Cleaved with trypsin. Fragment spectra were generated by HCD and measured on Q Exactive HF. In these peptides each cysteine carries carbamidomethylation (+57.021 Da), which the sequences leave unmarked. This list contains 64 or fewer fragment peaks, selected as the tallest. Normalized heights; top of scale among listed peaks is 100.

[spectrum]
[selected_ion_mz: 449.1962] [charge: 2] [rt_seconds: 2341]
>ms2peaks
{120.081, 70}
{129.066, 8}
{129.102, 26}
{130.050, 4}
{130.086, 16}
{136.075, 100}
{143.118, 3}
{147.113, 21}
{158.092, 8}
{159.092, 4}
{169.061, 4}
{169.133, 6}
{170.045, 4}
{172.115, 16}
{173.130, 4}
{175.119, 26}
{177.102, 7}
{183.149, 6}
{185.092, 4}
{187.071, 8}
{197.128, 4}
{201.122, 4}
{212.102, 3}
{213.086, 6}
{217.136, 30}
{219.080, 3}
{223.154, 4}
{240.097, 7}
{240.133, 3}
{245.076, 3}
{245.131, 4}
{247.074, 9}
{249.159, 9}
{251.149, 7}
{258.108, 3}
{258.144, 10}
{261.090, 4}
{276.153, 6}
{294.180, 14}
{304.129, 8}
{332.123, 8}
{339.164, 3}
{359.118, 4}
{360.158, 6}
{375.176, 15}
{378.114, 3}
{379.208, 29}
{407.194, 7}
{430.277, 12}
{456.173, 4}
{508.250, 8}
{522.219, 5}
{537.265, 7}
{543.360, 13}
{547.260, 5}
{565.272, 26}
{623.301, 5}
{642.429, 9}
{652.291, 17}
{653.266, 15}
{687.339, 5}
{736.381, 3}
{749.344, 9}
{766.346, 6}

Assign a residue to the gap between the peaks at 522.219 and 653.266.
The match is methionine (M): gap 131.047, residue mass 131.040.

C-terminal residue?
Lysine, K.

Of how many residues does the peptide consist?
The peptide is 7 residues long.

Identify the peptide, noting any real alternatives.
MLMDMEK (prob. 0.99)

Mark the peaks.
- a(2), 217.136
- y(1)-H2O, 129.102
- y(1), 147.113
- y(1)-NH3, 130.086
- y(5), 653.266
- y(2)-H2O, 258.144
- y(3), 407.194
- y(6), 766.346
- y(2), 276.153
- y(4), 522.219
- b(2), 245.131

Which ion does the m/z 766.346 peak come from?
At m/z 766.346 the ion is y(6), which denotes the last 6 residues (LMDMEK), charge 1+.

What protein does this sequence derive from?
Glutamine-rich protein 2 (Qrich2, Q3V2A7), residues 347 to 353.